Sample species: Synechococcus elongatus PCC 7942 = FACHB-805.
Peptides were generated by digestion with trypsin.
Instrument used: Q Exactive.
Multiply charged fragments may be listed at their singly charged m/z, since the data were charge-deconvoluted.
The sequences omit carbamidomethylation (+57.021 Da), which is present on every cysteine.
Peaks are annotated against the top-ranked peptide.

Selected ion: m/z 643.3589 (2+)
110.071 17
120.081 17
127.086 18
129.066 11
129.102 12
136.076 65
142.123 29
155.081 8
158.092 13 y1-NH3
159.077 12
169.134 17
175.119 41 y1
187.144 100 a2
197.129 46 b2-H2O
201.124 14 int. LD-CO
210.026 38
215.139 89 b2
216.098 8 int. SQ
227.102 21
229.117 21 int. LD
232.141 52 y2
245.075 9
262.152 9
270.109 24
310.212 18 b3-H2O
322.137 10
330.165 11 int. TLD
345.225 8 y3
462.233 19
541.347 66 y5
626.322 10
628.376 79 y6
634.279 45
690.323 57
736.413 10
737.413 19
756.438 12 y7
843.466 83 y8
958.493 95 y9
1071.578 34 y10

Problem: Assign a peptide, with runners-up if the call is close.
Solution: LTLDSQSPVIGR
Conf.: 99%